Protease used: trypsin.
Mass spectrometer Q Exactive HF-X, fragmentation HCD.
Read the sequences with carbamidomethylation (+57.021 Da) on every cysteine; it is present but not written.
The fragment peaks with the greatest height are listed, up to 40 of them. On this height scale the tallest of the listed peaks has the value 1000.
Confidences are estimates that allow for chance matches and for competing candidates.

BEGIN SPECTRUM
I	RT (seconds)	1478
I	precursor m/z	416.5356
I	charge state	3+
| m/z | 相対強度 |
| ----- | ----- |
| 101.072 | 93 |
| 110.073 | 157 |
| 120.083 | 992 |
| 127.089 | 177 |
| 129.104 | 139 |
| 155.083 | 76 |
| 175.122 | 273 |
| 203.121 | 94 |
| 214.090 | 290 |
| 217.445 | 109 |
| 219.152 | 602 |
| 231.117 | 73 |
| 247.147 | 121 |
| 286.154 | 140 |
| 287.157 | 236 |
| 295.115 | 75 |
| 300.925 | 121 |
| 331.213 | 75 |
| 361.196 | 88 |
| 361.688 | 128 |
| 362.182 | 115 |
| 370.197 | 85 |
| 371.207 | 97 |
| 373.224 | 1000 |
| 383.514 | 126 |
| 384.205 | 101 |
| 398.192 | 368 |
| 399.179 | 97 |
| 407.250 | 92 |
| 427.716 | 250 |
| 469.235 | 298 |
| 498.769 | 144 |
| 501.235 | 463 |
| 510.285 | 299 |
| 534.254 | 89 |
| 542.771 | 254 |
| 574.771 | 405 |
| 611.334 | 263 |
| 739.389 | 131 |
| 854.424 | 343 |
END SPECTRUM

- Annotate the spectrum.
  175.12: y1 +R | 373.22: y3 +PT | 510.29: y4 +H | 611.33: y5 +T | 739.39: y6 +Q | 370.20: y6 2+ | 854.42: y7 +D | 427.72: y7 2+ | 501.24: y8 2+ +M[Oxidation] | 574.77: y9 2+ +F | 383.51: y9 3+ | 247.15: b2 +VF | 361.20: y6-H2O 2+ | 361.69: y6-NH3 2+ | 469.24: y8-CH4SO 2+ | 542.77: y9-CH4SO 2+ | 219.15: a2 | 295.12: int(FM[Oxidation]) | 101.07: imm. Q | 110.07: imm. H | 120.08: imm. F

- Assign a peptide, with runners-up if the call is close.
  VFM[Oxidation]DQTHPTR
Confidence in the match: good
Other candidates: none